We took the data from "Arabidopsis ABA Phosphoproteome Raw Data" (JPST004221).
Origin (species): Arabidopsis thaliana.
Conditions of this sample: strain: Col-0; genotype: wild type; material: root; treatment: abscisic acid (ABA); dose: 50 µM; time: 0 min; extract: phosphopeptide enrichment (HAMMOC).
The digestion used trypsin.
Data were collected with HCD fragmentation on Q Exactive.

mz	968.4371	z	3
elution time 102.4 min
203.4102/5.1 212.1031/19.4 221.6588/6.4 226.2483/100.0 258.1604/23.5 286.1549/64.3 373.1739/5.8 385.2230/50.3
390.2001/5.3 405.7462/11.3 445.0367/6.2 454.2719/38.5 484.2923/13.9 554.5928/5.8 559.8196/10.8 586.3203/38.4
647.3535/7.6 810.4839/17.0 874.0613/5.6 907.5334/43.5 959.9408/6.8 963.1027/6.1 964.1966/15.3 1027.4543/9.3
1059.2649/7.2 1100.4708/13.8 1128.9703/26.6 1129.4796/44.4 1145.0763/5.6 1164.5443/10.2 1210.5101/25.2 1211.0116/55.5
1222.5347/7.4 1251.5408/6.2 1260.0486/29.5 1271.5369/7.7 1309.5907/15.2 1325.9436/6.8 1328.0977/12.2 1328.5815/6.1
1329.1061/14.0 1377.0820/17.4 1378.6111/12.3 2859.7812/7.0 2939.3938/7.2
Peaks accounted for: 258.1604 a2; 286.1549 b2; 373.1739 y3-NH3; 385.2230 b3; 390.2001 y3; 484.2923 b4; 586.3203 y5; 647.3535 b5; 1027.4543 y8; 1100.4708 y18++; 1128.9703 y19++; 1129.4796 y19++ M+1; 1164.5443 y9; 1210.5101 y20++; 1211.0116 y20++ M+1; 1251.5408 y21-NH3++; 1260.0486 y21++; 1309.5907 y22++; 1378.6111 y11
What it could be:
  VWVVYGFNGC[Carbamidomethyl]EVDDVHYYDPVQDK | probable
Mods: carbamidomethylation on C10 | Elemental formula: C133H183N31O41S | Theoretical neutral mass: 2902.2908 Da | Bonds covered: 10 of 23 | Observed mass: 2902.289 Da